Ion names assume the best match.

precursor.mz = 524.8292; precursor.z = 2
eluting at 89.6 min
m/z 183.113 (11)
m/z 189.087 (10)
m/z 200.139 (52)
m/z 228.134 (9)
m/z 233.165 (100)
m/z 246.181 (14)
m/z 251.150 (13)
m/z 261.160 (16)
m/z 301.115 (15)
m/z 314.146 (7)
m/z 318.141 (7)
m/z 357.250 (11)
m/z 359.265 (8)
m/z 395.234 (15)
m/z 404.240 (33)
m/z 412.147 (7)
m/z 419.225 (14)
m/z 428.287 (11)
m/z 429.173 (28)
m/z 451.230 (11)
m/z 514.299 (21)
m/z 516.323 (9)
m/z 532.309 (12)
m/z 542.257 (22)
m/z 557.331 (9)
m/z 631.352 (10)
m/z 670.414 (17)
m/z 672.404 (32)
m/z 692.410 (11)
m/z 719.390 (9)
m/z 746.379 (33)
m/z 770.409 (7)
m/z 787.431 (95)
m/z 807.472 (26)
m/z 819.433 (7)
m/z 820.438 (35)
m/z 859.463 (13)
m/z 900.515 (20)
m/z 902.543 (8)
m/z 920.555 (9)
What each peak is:
ion	m/z
y3 +PIK	357.250
y4 +A	428.287
y5 +E	557.331
y6 +L	670.414
y7 +H	807.472
y7^2+	404.240
y8 +I	920.555
b6	692.410
b7^2+ +P	395.234
b8 +I	902.543
Assignment: KIHLEAPIK 99%
PTMs: none | Formula: C49H85N13O12 | Calculated mass: 1047.6441 Da | Intensity explained: 19% | Cleavages seen: 8 of 8 | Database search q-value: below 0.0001 | Organism: Chlorobaculum tepidum | Residues whose order the peaks leave open: none
Likely interfering peptide: FLDGQQIVK (2+), giving y2 246.181, b2 261.160, y3 359.265, y6 672.404, y7 787.431, y8 900.515

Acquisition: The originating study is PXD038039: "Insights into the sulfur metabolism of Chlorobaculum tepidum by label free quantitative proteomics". The sample derives from Chlorobaculum tepidum TLS. Sample conditions: material: whole cell lysate; time: 20 hours post incubation. Cleaved with trypsin. For these spectra the fragmentation method was HCD.